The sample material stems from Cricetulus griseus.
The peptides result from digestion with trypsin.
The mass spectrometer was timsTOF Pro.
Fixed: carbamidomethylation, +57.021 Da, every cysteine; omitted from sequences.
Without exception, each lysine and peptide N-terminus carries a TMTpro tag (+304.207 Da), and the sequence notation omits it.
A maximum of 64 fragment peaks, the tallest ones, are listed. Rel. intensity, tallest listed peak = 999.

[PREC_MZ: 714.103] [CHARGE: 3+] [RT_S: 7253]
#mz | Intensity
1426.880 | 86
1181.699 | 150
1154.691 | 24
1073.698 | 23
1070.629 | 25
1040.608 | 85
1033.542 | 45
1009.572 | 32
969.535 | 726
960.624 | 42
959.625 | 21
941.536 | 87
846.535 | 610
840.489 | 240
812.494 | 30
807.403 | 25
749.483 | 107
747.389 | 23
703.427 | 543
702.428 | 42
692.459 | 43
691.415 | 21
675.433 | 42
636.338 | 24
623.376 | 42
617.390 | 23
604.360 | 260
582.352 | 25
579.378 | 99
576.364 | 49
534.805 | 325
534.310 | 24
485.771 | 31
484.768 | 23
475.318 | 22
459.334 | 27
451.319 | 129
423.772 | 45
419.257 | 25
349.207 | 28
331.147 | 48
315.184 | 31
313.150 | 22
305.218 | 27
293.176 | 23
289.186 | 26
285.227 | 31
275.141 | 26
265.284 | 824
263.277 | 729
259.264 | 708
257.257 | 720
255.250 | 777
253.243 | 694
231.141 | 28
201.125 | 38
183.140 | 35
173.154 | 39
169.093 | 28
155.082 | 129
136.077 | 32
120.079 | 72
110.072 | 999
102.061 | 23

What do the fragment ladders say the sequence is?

Precursor m/z 714.103 at 3+ works out to 2139.287 Da neutral mass.

Beginning at water plus a proton (19.018), read the y ions from the C-terminus:
y1 451.319: +432.301 = K(+304.21)
y2 579.378: +128.059 = Q
y3 692.459: +113.081 = L/I
y4 749.483: +57.024 = G
y5 846.535: +97.052 = P
y6 959.625: +113.090 = L/I
From the last y ion up to MH+: 1180.67 = a stretch of undetermined residues

b ions in order from the N-terminus, measured from a proton (1.007):
b2 475.318: +474.311 = a mass that would fit A + V, or G + L/I, after taking off the terminal +304.21
b3 604.360: +129.042 = E
b4 703.427: +99.067 = V
b5 840.489: +137.062 = H
b6 969.535: +129.046 = E
b8 1181.699: +212.164 = a mass that would fit L/I + V

These singly charged ions give only part of the sequence: <gap 474.311>EVHE<gap 212.164>LPGLQK. Mass does not tell L from I, so L stands for either.

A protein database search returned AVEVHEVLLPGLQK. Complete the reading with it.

474.311 Da is [TMTpro]-AV, whose residues add up to 474.313.
212.164 Da is VL, whose residues add up to 212.152.
Whole peptide: calculated 2139.291 Da, measured 2139.287.

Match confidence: almost certain, 99%
What each peak is:
- 110.072: immonium H
- 155.082: int. PG
- 423.772: y5++
- 451.319: y1
- 475.318: b2
- 534.805: b7++
- 576.364: a3
- 579.378: y2
- 604.360: b3
- 675.433: y3-NH3
- 692.459: y3
- 703.427: b4
- 749.483: y4
- 812.494: a5
- 840.489: b5
- 846.535: y5
- 941.536: a6
- 959.625: y6
- 969.535: b6
- 1181.699: b8